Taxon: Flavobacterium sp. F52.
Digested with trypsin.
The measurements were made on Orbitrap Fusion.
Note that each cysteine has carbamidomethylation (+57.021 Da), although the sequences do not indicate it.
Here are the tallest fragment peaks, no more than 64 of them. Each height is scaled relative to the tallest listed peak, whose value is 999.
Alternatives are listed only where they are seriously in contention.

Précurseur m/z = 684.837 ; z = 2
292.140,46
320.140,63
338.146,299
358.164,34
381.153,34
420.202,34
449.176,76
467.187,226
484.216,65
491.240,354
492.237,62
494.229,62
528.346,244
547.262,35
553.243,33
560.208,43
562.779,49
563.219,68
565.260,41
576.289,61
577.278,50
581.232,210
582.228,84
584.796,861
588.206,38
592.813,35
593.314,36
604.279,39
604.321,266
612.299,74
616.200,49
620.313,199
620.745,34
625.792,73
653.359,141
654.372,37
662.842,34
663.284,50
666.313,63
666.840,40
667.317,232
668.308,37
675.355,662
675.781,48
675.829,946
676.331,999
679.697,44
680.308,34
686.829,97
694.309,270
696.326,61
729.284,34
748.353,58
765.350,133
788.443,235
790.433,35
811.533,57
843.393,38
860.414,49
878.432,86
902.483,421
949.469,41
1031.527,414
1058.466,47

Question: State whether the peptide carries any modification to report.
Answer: No, none.

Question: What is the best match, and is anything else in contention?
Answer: EAHENLAIAMNR (prob. 99%)

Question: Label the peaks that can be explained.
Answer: [(338.146, "b(3)"), (381.153, "int. HEN"), (420.202, "y(3)"), (449.176, "b(4)-H2O"), (467.187, "b(4)"), (491.240, "y(4)"), (563.219, "b(5)-H2O"), (576.289, "y(10)-NH3(2+)"), (581.232, "b(5)"), (584.796, "y(10)(2+)"), (604.321, "y(5)"), (620.313, "y(11)(2+)"), (666.313, "a(6)"), (675.355, "y(6)"), (675.829, "precursor-H2O(2+)"), (676.331, "precursor-NH3(2+)"), (694.309, "b(6)"), (765.350, "b(7)"), (788.443, "y(7)"), (860.414, "b(8)-H2O"), (878.432, "b(8)"), (902.483, "y(8)"), (949.469, "b(9)"), (1031.527, "y(9)")]